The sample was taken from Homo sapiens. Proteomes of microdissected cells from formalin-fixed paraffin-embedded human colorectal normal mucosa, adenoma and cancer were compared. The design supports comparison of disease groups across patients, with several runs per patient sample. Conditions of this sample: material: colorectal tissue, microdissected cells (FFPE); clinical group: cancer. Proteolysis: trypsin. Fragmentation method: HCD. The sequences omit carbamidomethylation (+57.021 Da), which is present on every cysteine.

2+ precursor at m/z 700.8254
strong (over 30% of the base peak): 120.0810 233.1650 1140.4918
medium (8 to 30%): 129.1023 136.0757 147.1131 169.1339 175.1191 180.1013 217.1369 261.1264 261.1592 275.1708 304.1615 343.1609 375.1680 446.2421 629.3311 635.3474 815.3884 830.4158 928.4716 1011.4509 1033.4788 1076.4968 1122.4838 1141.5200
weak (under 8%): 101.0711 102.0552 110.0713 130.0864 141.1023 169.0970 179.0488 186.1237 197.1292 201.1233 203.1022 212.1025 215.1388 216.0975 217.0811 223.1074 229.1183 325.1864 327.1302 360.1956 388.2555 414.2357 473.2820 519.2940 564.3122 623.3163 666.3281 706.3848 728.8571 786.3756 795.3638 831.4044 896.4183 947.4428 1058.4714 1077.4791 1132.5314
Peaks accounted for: y1 at 147.11, y3 at 275.17, y4 at 388.26, y5 at 519.29, y6 at 666.33, y7 at 795.36, y8 at 896.42, y9 at 1011.45, y10 at 1140.49, b2 at 261.16, y1-H2O at 129.10, y1-NH3 at 130.09, y2-NH3 at 201.12, y9-CH4SO at 947.44, y10-CH4SO at 1076.50, y10-H2O at 1122.48, a2 at 233.17, DT internal at 217.08, immonium E at 102.06, immonium F at 120.08
Assignment: FIEDTEM(+15.99)MIGAK
Confidence: 90%
Could also be: FIEDTEMM(+15.99)IGAK (confidence 5%)
Theoretical neutral mass: 1399.6363 Da; Explained intensity: 49%; Source protein: Sodium- and chloride-dependent neutral and basic amino acid transporter B(0+) (SLC6A14, Q9UN76); Position in protein: 506-517; Taxon: Homo sapiens; Measured neutral mass: 1399.636 Da
Likely interfering peptide: TTTTNTQVEGDDEAAFLER (3+), giving y1 at 175.12, b2 at 203.10, y2 at 304.16, y4 at 564.31, y5 at 635.35, y6 at 706.38, b10 at 1033.48